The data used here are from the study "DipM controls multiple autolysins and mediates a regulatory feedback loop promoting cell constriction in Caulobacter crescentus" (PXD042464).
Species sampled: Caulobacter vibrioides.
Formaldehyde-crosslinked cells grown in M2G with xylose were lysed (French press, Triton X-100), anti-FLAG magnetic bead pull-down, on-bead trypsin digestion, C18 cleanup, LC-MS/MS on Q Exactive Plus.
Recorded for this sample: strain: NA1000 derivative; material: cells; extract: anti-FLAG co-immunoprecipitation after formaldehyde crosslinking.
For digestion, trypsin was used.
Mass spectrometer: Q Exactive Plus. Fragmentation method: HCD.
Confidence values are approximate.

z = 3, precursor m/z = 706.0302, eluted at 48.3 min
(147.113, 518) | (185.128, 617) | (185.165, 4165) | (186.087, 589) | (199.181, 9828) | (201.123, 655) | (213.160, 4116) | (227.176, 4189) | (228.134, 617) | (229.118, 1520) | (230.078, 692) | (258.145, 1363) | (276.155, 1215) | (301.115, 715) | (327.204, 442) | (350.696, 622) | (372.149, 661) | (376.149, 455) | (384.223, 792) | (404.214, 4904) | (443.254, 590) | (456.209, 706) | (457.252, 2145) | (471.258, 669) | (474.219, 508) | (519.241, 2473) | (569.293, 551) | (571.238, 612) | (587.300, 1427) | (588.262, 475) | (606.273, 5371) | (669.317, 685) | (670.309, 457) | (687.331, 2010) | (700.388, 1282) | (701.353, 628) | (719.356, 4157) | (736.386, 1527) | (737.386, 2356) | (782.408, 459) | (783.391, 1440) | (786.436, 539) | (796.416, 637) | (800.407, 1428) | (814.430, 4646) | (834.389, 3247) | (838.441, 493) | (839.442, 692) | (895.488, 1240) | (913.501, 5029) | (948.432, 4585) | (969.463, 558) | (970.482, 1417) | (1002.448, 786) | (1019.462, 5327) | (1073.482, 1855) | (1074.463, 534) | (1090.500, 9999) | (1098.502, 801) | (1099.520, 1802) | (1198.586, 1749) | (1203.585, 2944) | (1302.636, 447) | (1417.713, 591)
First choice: IISESGLNVIAANDLSDGAEK - 99%
Mods: none
Elemental formula: C89H150N24O35
Calculated monoisotopic mass: 2115.0695 Da
Precursor mass error: -0.4 ppm
Intensity explained: 78%
Backbone bonds with an ion: 16 of 20
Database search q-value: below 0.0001
Source protein: Succinate--CoA ligase [ADP-forming] subunit beta (sucC, B8GYZ1)
Protein positions: 370-390
Organism: Caulobacter vibrioides
Measured neutral mass: 2115.069 Da
Assignments: 147.113 y1 | 276.155 y2 | 404.214 y4 | 519.241 y5 | 606.273 y6 | 719.356 y7 | 834.389 y8 | 948.432 y9 | 1019.462 y10 | 1090.500 y11 | 1203.585 y12 | 227.176 b2 | 443.254 b4 | 587.300 b6 | 700.388 b7 | 814.430 b8 | 913.501 b9 | 258.145 y2-H2O | 588.262 y6-H2O | 701.353 y7-H2O | 1073.482 y11-NH3 | 569.293 b6-H2O | 796.416 b8-H2O | 895.488 b9-H2O | 199.181 a2 | 786.436 a8 | 185.128 int(IA) | 185.165 int(VI-CO) | 186.087 int(AN) | 201.123 int(IS) | 213.160 int(VI) | 228.134 int(LN) | 229.118 int(DL) | 230.078 int(ND) | 301.115 int(AND) | 327.204 int(LNV) | 372.149 int(AAND) | 384.223 int(GLNV)